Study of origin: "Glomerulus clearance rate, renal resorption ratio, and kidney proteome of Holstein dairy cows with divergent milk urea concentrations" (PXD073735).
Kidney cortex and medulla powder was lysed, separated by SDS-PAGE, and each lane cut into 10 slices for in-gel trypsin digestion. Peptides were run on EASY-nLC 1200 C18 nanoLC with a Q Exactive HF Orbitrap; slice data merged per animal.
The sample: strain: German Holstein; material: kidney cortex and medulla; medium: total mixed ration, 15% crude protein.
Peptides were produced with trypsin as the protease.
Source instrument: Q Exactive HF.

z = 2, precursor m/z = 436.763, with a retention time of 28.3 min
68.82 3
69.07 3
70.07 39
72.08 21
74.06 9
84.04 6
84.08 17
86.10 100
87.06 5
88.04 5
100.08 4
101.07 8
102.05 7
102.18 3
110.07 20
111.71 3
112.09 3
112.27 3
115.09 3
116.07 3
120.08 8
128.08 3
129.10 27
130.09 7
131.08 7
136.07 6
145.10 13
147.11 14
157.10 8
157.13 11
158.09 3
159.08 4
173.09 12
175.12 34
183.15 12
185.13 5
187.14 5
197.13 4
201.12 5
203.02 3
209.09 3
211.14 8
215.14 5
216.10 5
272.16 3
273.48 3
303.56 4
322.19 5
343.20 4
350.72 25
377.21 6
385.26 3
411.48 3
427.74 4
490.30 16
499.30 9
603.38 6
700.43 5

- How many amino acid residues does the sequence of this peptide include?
  Number of residues: 8.

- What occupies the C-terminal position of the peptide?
  Arginine (R)

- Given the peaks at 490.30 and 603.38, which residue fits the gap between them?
  The interval measures 113.08 and matches leucine or isoleucine (L/I), residue mass 113.08.

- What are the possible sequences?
  TAPLITTR - 99%

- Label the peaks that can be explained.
  70.07 [immonium P], 74.06 [a1], 86.10 [immonium L/I], 112.09 [immonium R-NH3], 145.10 [a2], 158.09 [y1-NH3], 173.09 [b2], 175.12 [y1], 183.15 [internal PL-CO], 187.14 [internal IT-CO], 197.13 [internal IT-H2O], 211.14 [internal PL], 215.14 [internal IT], 350.72 [y6^2+], 377.21 [y3], 490.30 [y4], 603.38 [y5], 700.43 [y6]

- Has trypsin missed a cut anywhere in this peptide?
  It has none.

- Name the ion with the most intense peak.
  The ion at m/z 86.10 is immonium L/I, corresponding to the immonium ion of leucine or isoleucine.

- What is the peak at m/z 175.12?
  The peak at m/z 175.12 is the ion y1, which here means the last residue (R), charge 1+.

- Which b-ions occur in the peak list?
  b2.